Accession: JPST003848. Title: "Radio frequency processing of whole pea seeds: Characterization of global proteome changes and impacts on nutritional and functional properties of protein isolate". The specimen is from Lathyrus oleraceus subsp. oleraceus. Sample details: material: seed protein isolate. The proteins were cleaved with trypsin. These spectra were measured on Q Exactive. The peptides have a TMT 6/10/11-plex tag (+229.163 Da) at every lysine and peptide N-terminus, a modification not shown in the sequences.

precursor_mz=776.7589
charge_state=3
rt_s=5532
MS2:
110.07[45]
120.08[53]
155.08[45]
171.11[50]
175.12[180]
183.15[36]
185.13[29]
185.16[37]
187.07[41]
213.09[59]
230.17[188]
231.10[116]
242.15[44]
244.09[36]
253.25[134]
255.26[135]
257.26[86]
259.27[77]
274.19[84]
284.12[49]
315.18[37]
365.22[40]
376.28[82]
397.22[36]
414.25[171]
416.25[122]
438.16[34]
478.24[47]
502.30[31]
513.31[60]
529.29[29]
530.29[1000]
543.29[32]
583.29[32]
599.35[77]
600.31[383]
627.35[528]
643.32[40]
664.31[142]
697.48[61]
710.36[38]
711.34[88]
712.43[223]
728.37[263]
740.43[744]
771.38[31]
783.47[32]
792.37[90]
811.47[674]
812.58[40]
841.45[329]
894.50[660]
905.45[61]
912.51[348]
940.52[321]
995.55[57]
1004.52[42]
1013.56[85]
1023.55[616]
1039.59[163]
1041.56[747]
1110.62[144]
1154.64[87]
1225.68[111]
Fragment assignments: 175.12: y1 +R, 274.19: y2 +V, 478.24: y4 +GM[Oxidation], 664.31: y6 +GE, 792.37: y7 +Q, 905.45: y8 +L, 1004.52: y9 +V, 416.25: b1 +W, 530.29: b2 +N, 627.35: b3 +P, 740.43: b4 +L, 811.47: b5 +A, 912.51: b6 +T, 1041.56: b7 +E, 1154.64: b8 +I, 1225.68: b9 +A, 414.25: y4-CH4SO, 600.31: y6-CH4SO, 728.37: y7-CH4SO, 841.45: y8-CH4SO, 940.52: y9-CH4SO, 1039.59: y10-CH4SO, 543.29: y10-H2O++, 1110.62: y11-CH4SO, 894.50: b6-H2O, 1023.55: b7-H2O, 502.30: a2, 599.35: a3, 712.43: a4, 783.47: a5, 1013.56: a7, 171.11: int(AV), 185.13: int(LA), 187.07: int(GE), 213.09: int(TE-H2O), 231.10: int(TE), 242.15: int(LQ), 244.09: int(GEG), 230.17: tag ion
ID: WNPLATEIAVVLQGEGM[Oxidation]VR
How sure: very strong
PTMs: oxidation on M17 | Molecular formula: C101[13C]4H171N26[15N]O30S | Calculated monoisotopic mass: 2327.2510 Da | Mass error: +1.6 ppm | Matched intensity: 87% | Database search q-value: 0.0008 | Protein: Cupin type-1 domain-containing protein (KIW84_024656, A0A9D5BCZ9) | Location: 294-312 | Species: Pisum sativum | Precursor neutral mass: 2327.255 Da | Specificity: one end was not made by the enzyme